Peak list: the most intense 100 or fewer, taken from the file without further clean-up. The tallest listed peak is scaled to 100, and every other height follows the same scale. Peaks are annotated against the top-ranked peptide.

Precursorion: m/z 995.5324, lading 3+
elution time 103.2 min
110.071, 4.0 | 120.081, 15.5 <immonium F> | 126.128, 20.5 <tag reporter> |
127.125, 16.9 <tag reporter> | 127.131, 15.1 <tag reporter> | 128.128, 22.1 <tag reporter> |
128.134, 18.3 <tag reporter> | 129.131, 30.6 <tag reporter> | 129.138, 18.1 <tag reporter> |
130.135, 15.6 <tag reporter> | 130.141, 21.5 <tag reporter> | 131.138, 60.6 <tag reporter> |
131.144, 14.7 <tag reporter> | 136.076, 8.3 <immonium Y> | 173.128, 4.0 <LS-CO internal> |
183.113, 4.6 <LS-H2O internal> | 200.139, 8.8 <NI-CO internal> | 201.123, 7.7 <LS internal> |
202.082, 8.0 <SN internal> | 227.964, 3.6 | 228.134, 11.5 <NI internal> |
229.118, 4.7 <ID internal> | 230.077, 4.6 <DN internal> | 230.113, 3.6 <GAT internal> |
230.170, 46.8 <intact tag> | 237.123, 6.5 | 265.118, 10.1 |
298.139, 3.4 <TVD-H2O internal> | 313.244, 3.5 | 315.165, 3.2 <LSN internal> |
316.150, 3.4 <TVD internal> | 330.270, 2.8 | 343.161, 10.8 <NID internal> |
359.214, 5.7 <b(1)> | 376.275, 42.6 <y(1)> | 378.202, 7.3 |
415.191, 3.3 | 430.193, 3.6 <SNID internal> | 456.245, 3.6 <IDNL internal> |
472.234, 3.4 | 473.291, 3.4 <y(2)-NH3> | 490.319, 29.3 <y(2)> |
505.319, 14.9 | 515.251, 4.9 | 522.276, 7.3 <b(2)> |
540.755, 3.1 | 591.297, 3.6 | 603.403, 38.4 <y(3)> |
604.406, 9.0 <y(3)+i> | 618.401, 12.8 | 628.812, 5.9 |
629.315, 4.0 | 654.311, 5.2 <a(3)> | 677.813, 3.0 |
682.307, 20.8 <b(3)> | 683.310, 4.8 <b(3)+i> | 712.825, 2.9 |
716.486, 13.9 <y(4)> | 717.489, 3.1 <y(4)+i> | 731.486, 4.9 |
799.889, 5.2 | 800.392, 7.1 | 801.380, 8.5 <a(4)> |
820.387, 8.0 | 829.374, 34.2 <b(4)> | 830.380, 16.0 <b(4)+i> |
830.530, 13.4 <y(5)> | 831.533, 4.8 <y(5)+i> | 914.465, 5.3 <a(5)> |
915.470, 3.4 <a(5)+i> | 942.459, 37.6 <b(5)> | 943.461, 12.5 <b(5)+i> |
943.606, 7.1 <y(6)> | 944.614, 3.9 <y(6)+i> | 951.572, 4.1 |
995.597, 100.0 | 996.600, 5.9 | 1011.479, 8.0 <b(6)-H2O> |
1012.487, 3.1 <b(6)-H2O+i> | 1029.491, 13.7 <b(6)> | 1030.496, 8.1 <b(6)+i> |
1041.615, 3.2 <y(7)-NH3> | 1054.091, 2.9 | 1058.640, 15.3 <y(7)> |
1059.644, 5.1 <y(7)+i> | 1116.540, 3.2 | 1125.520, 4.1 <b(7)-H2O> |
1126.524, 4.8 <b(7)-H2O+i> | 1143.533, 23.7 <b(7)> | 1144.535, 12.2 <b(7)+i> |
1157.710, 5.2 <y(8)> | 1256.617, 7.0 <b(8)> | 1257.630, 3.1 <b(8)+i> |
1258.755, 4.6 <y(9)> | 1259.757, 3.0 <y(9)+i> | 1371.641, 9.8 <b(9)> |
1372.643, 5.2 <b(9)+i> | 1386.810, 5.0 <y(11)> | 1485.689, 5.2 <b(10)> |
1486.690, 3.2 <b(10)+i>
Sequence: [+229.1629]-EYC[+57.0215]FLSNIDNLGATVDLNILNK[+229.1629] 99%
Modifications: a TMT 6/10/11-plex tag on the N-terminus, carbamidomethylation on C3 and a TMT 6/10/11-plex tag on K22 | Bond coverage: 20 of 21 | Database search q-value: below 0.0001 | Neutral mass: 2983.575 Da

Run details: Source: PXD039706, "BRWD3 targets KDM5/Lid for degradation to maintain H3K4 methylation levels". Taxon: Drosophila melanogaster. Sample conditions: material: embryos; time: 18-24 h after egg laying; extract: anti-HA immunoprecipitation; mixed conditions: BRWD3-HA IP and Oregon-R control IP, 3 replicates each. Cleavage enzyme: trypsin. The instrument was Orbitrap Fusion, and the fragmentation method was HCD.